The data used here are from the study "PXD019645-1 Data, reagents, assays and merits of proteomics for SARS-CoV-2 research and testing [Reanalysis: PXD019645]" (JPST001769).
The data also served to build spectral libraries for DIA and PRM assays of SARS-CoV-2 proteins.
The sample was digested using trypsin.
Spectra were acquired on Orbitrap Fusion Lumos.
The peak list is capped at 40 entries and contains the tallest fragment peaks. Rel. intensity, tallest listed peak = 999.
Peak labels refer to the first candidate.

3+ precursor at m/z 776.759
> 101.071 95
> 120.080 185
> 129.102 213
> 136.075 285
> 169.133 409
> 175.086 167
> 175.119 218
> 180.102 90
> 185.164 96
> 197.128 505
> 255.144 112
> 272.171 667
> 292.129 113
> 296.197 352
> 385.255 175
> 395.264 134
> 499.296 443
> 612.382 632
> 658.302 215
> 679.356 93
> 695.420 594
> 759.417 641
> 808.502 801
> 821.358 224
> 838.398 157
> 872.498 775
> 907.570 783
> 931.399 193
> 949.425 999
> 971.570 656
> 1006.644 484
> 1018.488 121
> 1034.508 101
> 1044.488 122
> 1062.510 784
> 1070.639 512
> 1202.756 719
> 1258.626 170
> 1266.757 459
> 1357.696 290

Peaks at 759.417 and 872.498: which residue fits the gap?
The gap is 113.081, which matches leucine or isoleucine (L/I), residue mass 113.084.

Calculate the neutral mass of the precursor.
From (m/z − 1.00728) × 3 we get 2327.255 Da.

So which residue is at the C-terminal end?
Arginine, symbol R.

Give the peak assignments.
y1 = 175.119 | y2 = 272.171 | y3 = 385.255 | y4 = 499.296 | y5 = 612.382 | y6 = 759.417 | y7 = 872.498 | y8 = 971.570 | y9 = 1070.639 | y11 = 1266.757 | b6 = 658.302 | b7 = 821.358 | b8 = 949.425 | b9 = 1062.510 | b11 = 1258.626 | b12 = 1357.696 | b12^2+ = 679.356 | y2-17 = 255.144 | y6-64 = 695.420 | y7-64 = 808.502 | y8-64 = 907.570 | y9-64 = 1006.644 | y11-64 = 1202.756 | b9-18 = 1044.488 | a9 = 1034.508 | internal-PV-28 = 169.133 | internal-PV = 197.128 | internal-YQ = 292.129 | internal-PVV = 296.197 | internal-PVVV = 395.264 | immonium Q = 101.071 | immonium Y = 136.075

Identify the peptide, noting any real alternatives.
LKEDGDYQLPVVVLM[Oxidation]LNLPR [0.98]

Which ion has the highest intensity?
The ion b8 accounts for m/z 949.425: the first 8 residues (LKEDGDYQ), charge 1+.